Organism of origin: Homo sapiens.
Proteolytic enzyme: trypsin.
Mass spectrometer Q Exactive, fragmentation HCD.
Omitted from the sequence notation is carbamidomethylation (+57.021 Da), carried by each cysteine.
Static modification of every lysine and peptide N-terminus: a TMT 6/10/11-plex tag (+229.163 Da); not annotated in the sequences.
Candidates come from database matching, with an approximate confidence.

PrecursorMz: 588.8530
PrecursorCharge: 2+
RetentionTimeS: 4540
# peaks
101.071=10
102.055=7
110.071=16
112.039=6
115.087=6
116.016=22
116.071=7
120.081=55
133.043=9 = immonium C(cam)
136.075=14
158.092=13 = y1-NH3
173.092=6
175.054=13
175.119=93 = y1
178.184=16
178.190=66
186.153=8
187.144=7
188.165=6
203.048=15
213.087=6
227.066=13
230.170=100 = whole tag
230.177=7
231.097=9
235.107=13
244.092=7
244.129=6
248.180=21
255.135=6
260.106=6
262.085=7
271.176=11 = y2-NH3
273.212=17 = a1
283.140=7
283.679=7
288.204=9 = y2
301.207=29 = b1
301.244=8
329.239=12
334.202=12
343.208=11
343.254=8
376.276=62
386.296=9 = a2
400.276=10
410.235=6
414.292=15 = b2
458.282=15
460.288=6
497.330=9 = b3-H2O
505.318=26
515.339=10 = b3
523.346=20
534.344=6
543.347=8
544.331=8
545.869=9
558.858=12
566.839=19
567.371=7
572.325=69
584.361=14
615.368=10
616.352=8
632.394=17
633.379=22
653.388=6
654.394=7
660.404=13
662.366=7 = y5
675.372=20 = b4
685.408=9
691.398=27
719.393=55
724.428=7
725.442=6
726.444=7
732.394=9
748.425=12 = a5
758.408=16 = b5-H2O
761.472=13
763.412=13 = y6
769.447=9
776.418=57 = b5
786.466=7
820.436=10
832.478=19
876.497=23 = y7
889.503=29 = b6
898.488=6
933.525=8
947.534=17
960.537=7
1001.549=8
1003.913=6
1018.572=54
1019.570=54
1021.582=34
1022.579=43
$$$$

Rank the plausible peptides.
ALTCTLLR (confidence 99%)

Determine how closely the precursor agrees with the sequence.
+1.3 ppm, based on a calculated m/z of 588.8522.

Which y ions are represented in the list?
y1, y2, y5, y6 and y7.